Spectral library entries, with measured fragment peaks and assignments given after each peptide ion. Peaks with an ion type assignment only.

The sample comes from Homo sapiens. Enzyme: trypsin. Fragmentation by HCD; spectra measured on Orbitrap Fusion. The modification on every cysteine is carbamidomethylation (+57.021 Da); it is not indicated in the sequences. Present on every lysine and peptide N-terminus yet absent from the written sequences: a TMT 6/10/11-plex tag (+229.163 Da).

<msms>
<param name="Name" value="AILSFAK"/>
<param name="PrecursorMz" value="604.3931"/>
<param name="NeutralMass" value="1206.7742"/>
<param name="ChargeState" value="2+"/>
<mzs>120.080 230.169 273.211 301.207 376.275 386.297 414.291 447.311 527.376 594.378 614.404 681.407 794.491 907.576</mzs>
<intensities>13 100 8 19 55 6 17 6 6 5 8 9 6 5</intensities>
<ion>"imm. F" "cleaved tag" "a1" "b1" "y1" "a2" "b2" "y2" "b3" "y3" "b4" "y4" "y5" "y6"</ion>
</msms>
Match confidence: 99%

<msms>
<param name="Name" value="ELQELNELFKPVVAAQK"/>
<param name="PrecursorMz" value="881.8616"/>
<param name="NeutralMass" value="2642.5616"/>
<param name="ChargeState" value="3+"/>
<mzs>230.169 331.217 359.210 376.274 438.272 472.295 504.334 575.372 600.353 646.409 649.930 723.472 729.398 745.474 842.475 844.535 851.992 941.596 950.054 956.522 999.590 1085.560 1198.649 1298.836 1345.723</mzs>
<intensities>100 8 25 19 5 13 14 17 16 24 9 9 26 9 12 5 37 55 7 11 6 25 19 6 12</intensities>
<ion>"cleaved tag" "a1" "b1" "y1" "int PVVAA" "b2" "y2" "y3" "b3" "y4" "y8 2+" "y9 2+" "b4" "y5" "b5" "y6" "b10 2+" "y7" "b12 2+" "b6" "b13 2+" "b7" "b8" "y8" "b9"</ion>
</msms>
Match confidence: 99%

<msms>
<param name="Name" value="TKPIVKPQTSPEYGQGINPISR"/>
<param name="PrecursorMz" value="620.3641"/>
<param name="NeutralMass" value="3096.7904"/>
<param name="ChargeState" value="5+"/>
<mzs>136.075 175.118 186.086 227.102 230.170 236.648 243.108 262.151 344.741 375.233 449.807 452.316 455.261 472.286 527.354 527.686 561.035 569.303 586.328 590.046 665.411 677.972 719.773 738.774 756.434 790.528 800.460 841.049 841.552 875.564 884.569 997.613 1107.650</mzs>
<intensities>78 15 18 16 34 9 7 11 11 11 9 34 9 65 10 11 26 7 74 59 100 41 19 29 45 8 8 8 10 8 28 21 8</intensities>
<ion>"imm. Y" "y1" "int GQ" "int PE" "cleaved tag" "y4 2+" "int GQG" "y2" "b2 2+" "y3" "b4 2+" "b6 3+" "y4-NH3" "y4" "b8 3+" "b8 3+ isotope" "b9 3+" "y5-NH3" "y5" "b10 3+" "b12 3+" "b6 2+" "b13 3+" "b14 3+" "y7" "b8 2+" "b16 3+" "b9 2+" "b9 2+ isotope" "b10-H2O 2+" "b10 2+" "b12 2+" "b14 2+"</ion>
</msms>
Match confidence: 99%

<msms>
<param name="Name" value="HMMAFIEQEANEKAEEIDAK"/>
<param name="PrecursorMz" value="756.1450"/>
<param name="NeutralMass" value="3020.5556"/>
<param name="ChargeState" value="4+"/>
<mzs>120.080 230.170 240.097 243.133 249.638 258.108 315.158 350.676 367.227 376.275 424.210 447.312 480.754 498.269 545.275 562.338 629.307 675.424 681.405 700.345 745.929 794.432 802.948 804.461 819.418 838.466 847.415 902.982 933.506 960.498 967.020 1023.032 1031.532 1089.545 1230.618</mzs>
<intensities>73 69 20 6 11 16 30 60 29 28 29 76 13 35 9 51 38 22 19 99 10 6 24 18 21 40 100 19 14 30 9 8 13 22 6</intensities>
<ion>"imm. F" "cleaved tag" "int EQ-H2O" "int IE" "b2 2+" "int EQ" "b3 2+" "b4 2+" "b1" "y1" "b5 2+" "y2" "b6 2+" "b2" "b7 2+" "y3" "b3" "y4" "y8 2+" "b4" "y9 2+" "y10-NH3 2+" "y10 2+" "y5" "a5" "y11 2+" "b5" "y12 2+" "y6" "b6" "y13 2+" "y14-NH3 2+" "y14 2+" "b7" "b17 2+"</ion>
</msms>
Match confidence: 99%